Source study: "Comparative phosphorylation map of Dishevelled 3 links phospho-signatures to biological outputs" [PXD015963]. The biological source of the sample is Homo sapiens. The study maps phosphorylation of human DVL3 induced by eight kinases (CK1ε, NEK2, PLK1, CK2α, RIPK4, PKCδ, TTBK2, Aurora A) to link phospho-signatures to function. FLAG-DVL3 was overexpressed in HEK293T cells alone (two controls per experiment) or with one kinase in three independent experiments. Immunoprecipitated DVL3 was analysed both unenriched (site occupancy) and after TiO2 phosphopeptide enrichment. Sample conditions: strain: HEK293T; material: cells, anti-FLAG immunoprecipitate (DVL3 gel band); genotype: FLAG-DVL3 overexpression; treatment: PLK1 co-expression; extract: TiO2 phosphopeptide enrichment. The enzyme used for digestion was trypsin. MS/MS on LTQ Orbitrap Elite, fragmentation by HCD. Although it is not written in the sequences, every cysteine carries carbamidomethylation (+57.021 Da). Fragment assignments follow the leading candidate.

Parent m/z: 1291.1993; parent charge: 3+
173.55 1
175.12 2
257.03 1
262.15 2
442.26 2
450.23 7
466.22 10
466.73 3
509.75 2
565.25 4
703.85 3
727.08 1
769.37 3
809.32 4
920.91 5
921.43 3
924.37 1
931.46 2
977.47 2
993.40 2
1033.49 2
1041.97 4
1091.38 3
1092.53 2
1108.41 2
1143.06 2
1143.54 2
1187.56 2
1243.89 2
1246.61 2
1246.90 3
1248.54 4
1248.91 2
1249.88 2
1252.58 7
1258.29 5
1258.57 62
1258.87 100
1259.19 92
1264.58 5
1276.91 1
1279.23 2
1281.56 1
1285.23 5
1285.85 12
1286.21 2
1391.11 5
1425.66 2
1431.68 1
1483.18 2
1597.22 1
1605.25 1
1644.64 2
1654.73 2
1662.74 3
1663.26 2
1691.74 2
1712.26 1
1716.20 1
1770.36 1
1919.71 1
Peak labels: 175.12 y1 +R; 262.15 y2 +S; 450.23 y4 +ST; 565.25 y5 +D; 809.32 y7 +ED; 924.37 y8 +D; 442.26 b3 +RRE; 466.22 b8^2; 509.75 b9^2 +S; 703.85 b13^2; 769.37 b14^2 +M; 920.91 b17^2 +SSE; 977.47 b18^2 +L; 1041.97 b19^2 +E; 1391.11 b25^2; 1108.41 y10-98
Shortlist:
#1 RREPGGYDSSSTLMSSELETTSFFDS(ph)DEDDSTSR, more likely than not, 80%
Observed mass: 3870.576 Da